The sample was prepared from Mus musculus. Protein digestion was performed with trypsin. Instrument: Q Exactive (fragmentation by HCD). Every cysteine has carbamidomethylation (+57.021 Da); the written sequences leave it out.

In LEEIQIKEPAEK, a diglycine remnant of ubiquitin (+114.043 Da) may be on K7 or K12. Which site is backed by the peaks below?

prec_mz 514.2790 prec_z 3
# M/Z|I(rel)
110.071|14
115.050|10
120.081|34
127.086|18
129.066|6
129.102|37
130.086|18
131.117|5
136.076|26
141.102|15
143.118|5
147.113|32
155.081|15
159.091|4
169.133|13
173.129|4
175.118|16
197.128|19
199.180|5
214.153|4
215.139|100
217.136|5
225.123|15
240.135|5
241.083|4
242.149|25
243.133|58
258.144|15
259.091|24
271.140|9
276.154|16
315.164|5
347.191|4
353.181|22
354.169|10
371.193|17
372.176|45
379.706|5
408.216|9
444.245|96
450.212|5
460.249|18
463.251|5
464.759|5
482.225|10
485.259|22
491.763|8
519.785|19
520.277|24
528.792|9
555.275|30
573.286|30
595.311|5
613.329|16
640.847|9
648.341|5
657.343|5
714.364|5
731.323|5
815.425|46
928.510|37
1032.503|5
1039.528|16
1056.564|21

It is K7, and not K12, that fits y1 at 147.113, y4 at 444.245 and y5 at 573.286. The answer is K7, corresponding to LEEIQIK(+114.04)EPAEK.

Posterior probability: 0.99
Marked peaks: 129.102 (y1-H2O), 130.086 (y1-NH3), 147.113 (y1), 214.153 (int. IQ-CO), 215.139 (a2), 225.123 (b2-H2O), 241.083 (int. EE-H2O), 242.149 (int. IQ), 243.133 (b2), 258.144 (y2-H2O), 259.091 (int. EE), 276.154 (y2), 347.191 (y3), 353.181 (int. EIQ-H2O), 354.169 (b3-H2O), 371.193 (int. EIQ), 372.176 (b3), 408.216 (y6²⁺), 444.245 (y4), 464.759 (y7²⁺), 485.259 (b4), 519.785 (y8-H2O²⁺), 520.277 (y8-NH3²⁺), 528.792 (y8²⁺), 555.275 (y5-H2O), 573.286 (y5), 595.311 (b5-H2O), 613.329 (int. QIK(+114.04)E), 640.847 (y10-H2O²⁺), 714.364 (y11²⁺), 815.425 (y6), 928.510 (y7), 1039.528 (y8-NH3), 1056.564 (y8)